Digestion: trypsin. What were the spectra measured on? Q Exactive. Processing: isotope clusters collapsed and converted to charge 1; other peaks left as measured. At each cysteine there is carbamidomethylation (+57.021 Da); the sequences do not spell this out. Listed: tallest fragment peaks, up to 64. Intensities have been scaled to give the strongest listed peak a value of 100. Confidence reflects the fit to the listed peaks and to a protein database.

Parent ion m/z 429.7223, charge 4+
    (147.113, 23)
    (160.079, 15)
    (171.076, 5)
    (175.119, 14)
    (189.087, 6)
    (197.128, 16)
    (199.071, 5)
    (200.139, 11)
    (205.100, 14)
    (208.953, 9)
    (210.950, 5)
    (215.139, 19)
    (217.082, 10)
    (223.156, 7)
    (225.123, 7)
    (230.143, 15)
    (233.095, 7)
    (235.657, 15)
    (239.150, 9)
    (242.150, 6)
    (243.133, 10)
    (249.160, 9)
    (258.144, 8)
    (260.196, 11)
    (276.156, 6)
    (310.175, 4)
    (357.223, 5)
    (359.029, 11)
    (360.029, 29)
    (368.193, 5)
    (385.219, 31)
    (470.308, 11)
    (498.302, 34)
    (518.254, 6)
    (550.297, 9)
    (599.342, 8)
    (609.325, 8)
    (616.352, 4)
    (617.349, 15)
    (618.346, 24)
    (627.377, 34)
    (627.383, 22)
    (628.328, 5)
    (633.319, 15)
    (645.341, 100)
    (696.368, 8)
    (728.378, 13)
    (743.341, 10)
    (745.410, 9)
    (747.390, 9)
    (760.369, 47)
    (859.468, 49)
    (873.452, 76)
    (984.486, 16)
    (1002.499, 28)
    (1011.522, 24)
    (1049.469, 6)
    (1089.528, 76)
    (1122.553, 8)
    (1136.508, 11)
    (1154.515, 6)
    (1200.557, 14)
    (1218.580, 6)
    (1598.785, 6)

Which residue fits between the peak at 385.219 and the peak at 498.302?
The peaks are 113.083 apart, matching leucine or isoleucine (L/I) with residue mass 113.084.

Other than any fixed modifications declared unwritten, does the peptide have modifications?
No, there is none to report.

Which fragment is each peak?
645.341 (y5) | 873.452 (y7) | 1089.528 (y9) | 760.369 (y6) | 498.302 (b4) | 385.219 (b3) | 1002.499 (y8) | 215.139 (internal EL-CO) | 984.486 (y8-H2O) | 230.143 (y3++) | 1200.557 (y10-H2O) | 175.119 (y1) | 470.308 (a4) | 217.082 (internal ES) | 243.133 (internal EL) | 743.341 (y6-NH3) | 239.150 (b2-NH3) | 696.368 (b6-H2O) | 225.123 (internal EL-H2O) | 189.087 (internal ES-CO) | 1218.580 (y10) | 1598.785 (y13-H2O) | 357.223 (a3) | 368.193 (b3-NH3) | 199.071 (internal ES-H2O)

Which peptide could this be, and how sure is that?
VRELESELDGEQRR
Assignment confidence: almost certain

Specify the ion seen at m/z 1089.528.
The m/z 1089.528 peak is y9, meaning the last 9 residues (SELDGEQRR), charge 1+.

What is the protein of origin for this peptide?
Myosin-4 (unc-54, P02566), residues 1828 to 1841.